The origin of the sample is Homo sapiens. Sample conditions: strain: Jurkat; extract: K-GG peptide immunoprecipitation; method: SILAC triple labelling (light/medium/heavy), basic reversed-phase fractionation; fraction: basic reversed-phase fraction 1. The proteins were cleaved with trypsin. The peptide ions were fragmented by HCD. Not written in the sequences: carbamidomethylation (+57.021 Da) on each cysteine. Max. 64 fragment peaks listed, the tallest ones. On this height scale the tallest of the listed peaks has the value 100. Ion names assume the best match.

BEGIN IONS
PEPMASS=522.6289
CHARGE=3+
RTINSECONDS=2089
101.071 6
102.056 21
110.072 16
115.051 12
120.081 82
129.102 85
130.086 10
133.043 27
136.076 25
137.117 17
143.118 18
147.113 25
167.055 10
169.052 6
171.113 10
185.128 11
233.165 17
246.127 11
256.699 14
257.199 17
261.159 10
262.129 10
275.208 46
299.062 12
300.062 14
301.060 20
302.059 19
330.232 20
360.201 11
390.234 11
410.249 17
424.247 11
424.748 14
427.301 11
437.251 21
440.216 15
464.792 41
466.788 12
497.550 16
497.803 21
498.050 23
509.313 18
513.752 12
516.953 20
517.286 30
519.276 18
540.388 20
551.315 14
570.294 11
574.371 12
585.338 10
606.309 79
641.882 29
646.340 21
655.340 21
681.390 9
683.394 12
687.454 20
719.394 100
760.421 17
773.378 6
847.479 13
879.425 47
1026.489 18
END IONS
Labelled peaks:
ion	m/z
y1	147.11
y2	275.21
y3	390.23
y4	519.28
y5	606.31
y6	719.39
y6^2	360.20
y7	879.43
y7^2	440.22
y8	1026.49
y8^2	513.75
y9^2	570.29
y11^2	655.34
b2	257.20
b2^2	129.10
b4	427.30
b5	540.39
b6	687.45
b7	847.48
b7^2	424.25
b11^2	646.34
y1-NH3	130.09
precursor-NH3^3	516.95
AV-CO internal	143.12
AV internal	171.11
LF-CO internal	233.17
LF internal	261.16
Imm-E	102.06
Imm-F	120.08
Imm-C(cam)	133.04
precursor-NH3^3+i	517.29
Suggested sequence: KKAVLFCLSEDKK, 0.99
Intensity explained: 62%
Bonds covered: 10 of 12
Species: Homo sapiens
Order taken from the database: A3-V4